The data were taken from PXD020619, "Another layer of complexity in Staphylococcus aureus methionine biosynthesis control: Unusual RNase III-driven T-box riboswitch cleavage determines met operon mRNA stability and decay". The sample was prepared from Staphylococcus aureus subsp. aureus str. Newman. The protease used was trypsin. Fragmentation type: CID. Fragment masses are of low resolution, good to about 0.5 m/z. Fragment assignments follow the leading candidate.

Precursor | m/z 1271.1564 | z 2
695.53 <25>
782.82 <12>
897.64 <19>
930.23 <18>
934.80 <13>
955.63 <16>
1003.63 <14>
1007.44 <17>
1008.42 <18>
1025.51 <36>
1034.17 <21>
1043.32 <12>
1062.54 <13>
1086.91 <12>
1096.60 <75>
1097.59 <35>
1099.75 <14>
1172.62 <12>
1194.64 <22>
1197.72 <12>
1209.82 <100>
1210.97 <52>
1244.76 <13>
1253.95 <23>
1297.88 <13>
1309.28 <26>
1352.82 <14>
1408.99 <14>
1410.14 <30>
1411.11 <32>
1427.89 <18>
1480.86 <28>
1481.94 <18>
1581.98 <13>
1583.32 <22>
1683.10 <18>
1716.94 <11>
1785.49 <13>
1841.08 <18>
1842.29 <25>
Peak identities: 695.53 -> y6; 897.64 -> y8; 1025.51 -> y9; 1096.60 -> y10; 1209.82 -> y11; 1410.14 -> y13; 1480.86 -> y14; 1581.98 -> y15; 1683.10 -> y16; 1841.08 -> y18; 1427.89 -> b15-H2O; 1097.59 -> y10 iso1; 1210.97 -> y11 iso1; 1411.11 -> y13 iso1; 1481.94 -> y14 iso1
Sequence: TNEIAGDGTTTATVLAQAMIQEGLK[Label:13C(6)15N(2)] - 90%
PTMs: a heavy SILAC label on K25
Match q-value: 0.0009
Source protein: Chaperonin GroEL (groEL, A6QIM7)
Position in protein: 80-104
Protein's organism: Staphylococcus aureus
Measured neutral mass: 2540.298 Da
Order taken from the database: T1-D7, G8-T9, T13-V14, A18-M19, I20-K25